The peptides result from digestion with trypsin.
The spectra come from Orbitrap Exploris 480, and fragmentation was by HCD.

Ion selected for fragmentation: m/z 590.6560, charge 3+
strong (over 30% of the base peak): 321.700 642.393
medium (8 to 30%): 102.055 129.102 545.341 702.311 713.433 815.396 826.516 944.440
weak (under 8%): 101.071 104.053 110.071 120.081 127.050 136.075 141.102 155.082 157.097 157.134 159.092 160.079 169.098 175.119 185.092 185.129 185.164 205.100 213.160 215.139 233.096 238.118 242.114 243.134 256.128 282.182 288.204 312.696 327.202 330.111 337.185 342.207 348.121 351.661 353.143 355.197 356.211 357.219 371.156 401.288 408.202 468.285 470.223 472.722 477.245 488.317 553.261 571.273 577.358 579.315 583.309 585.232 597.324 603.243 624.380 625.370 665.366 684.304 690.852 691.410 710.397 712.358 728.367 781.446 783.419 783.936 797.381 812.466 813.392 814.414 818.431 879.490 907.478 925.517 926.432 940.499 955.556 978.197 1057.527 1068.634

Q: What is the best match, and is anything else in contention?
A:
1) MTDPSAVLELAPGSILR - 0.99

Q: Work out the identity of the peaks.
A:
175.119 → y1+
288.204 → y2+
401.288 → y3+
488.317 → y4+
545.341 → y5+
642.393 → y6+
321.700 → y6++
713.433 → y7+
357.219 → y7++
826.516 → y8+
955.556 → y9+
1068.634 → y10+
233.096 → b2+
348.121 → b3+
603.243 → b6+
702.311 → b7+
815.396 → b8+
944.440 → b9+
1057.527 → b10+
624.380 → y6-H2O+
625.370 → y6-NH3+
312.696 → y6-H2O++
330.111 → b3-H2O+
585.232 → b6-H2O+
684.304 → b7-H2O+
797.381 → b8-H2O+
926.432 → b9-H2O+
205.100 → a2+
141.102 → int AP-CO
155.082 → int PG
157.097 → int PS-CO
157.134 → int LA-CO
169.098 → int AP
185.092 → int PS
185.129 → int LA
185.164 → int VL-CO
213.160 → int VL
215.139 → int LE-CO
238.118 → int PSA-H2O
242.114 → int PGS
243.134 → int LE
256.128 → int PSA
282.182 → int LAP
355.197 → int PSAV
371.156 → int DPSA
468.285 → int PSAVL
597.324 → int PSAVLE
102.055 → immonium E
104.053 → immonium M

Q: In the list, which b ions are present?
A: b2, b3, b6, b7, b8, b9 and b10.

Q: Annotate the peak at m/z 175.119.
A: m/z 175.119, ion y1+, the last residue (R), charge 1+.

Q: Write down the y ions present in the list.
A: y1, y2, y3, y4, y5, y6, y7, y8, y9 and y10.